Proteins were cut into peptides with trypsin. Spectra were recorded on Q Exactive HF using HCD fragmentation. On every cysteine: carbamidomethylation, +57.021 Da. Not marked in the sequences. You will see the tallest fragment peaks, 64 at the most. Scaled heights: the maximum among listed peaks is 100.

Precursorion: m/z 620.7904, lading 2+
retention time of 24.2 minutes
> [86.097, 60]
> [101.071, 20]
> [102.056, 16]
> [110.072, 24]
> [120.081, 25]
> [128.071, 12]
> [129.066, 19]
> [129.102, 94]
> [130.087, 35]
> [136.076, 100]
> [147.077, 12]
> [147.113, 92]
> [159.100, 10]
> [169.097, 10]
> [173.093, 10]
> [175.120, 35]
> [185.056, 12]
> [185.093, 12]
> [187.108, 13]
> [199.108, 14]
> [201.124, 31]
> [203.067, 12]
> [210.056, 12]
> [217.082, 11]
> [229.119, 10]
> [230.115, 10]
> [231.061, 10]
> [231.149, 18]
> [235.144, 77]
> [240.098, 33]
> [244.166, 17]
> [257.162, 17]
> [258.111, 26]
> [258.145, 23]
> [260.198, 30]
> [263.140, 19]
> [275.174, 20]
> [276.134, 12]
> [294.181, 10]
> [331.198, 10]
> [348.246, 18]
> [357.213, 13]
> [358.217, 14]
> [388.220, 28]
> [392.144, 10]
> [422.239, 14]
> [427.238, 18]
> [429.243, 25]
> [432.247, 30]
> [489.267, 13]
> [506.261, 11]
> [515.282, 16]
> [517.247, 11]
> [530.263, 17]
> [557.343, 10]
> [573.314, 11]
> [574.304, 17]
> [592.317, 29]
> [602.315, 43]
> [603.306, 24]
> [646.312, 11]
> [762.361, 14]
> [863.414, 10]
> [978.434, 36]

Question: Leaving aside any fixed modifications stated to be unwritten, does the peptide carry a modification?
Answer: Negative.

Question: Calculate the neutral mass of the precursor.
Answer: The expression (m/z − 1.00728) × 2 evaluates to 1239.566 Da.

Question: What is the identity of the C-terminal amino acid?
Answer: Lysine, i.e. K.

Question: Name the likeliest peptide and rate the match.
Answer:
  VYDTTDNPSTK (almost certain, 99%)

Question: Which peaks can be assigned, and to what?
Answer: y1-H2O (129.10), y1-NH3 (130.09), immonium Y (136.08), y1 (147.11), a2 (235.14), b2 (263.14), y4 (432.25), y7 (762.36), y8 (863.41), y9 (978.43)

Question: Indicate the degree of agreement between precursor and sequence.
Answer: The calculated m/z comes out at 620.7882, for an error of +3.5 ppm.

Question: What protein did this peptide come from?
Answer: Cation-transporting ATPase catp-5 (catp-5, Q21286, Caenorhabditis elegans), residues 18 to 28.

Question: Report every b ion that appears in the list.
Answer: b2.